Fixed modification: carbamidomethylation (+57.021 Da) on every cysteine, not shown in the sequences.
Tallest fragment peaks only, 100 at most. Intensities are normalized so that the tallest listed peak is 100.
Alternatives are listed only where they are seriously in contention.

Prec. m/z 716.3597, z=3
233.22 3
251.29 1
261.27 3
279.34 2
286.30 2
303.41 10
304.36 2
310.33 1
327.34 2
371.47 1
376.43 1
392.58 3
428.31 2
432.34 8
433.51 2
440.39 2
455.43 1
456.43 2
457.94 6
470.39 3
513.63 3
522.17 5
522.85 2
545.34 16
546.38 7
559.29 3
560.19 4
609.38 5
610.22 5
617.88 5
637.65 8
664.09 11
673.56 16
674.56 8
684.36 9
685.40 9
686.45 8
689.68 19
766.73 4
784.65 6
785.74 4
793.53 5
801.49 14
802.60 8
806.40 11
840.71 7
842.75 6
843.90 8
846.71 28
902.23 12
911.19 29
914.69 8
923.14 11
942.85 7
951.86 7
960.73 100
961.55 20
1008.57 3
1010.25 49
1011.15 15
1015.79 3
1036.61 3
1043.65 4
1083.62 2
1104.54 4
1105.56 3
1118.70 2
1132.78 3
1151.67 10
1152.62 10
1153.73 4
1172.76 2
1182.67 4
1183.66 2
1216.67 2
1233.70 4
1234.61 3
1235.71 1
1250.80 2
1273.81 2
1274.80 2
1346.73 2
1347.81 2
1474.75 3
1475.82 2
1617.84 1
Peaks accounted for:
  303.41 y2
  432.34 y3
  545.34 y4
  673.56 y5
  801.49 y6
  914.69 y7
  457.94 y7(2+)
  1043.65 y8
  1172.76 y9
  1273.81 y10
  637.65 y10(2+)
  766.73 y12(2+)
  846.71 y13(2+)
  911.19 y14(2+)
  960.73 y15(2+)
  1010.25 y16(2+)
  327.34 b3
  1104.54 b9
  1233.70 b10
  1346.73 b11
  1474.75 b12
  923.14 b15(2+)
  902.23 y14-H2O(2+)
  433.51 y3+i
  546.38 y4+i
  674.56 y5+i
  802.60 y6+i
  1105.56 b9+i
  1234.61 b10+i
  1274.80 y10+i
  1347.81 b11+i
  1475.82 b12+i
Putative peptide: KVVECEETEELQKLEQR
Confidence: 0.99
PTMs: only the fixed ones; Calculated mass: 2146.0576 Da; Bond coverage: 14 of 16; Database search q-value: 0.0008; Protein's organism: Gallus gallus; Order not fixed by the main ion series: Q16-R17

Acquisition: The sample was prepared from Gallus gallus. Peptides were produced with trypsin as the protease. The measurements were made on LTQ Orbitrap Velos. MS2 resolution: low (0.5 m/z tolerance).